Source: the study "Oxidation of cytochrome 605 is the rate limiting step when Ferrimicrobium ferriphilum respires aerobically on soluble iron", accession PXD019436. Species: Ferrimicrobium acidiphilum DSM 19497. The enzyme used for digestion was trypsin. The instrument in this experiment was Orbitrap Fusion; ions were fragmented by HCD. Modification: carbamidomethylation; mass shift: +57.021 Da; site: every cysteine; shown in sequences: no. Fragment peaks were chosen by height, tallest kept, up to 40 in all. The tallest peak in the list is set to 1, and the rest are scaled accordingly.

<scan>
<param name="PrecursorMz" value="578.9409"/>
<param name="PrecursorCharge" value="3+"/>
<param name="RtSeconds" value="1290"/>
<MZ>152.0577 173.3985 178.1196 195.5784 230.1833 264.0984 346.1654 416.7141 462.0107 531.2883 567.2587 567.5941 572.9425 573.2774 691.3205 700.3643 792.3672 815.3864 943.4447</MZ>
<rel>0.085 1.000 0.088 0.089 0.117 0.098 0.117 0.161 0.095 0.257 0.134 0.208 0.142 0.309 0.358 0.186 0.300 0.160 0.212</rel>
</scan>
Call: VLRTDDDQTCQEVR
Chance of being right: 0.90
Elemental formula: C68H115N23O28S
Calculated monoisotopic mass: 1733.8003 Da
Precursor mass error: +0.4 ppm
Matched intensity: 42%
Bond coverage: 5 of 13
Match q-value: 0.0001
From protein: Serine hydroxymethyltransferase (glyA, A0A0D8FYN4)
Location: 397-410
Species: Ferrimicrobium acidiphilum
Order taken from the database: V1-D6, Q11-R14
Peaks accounted for:
y5: 691.3205
y6: 792.3672
y4: 531.2883
b8: 943.4447
b6: 700.3643
b7: 815.3864
precursor-H2O³⁺: 572.9425
y5²⁺: 346.1654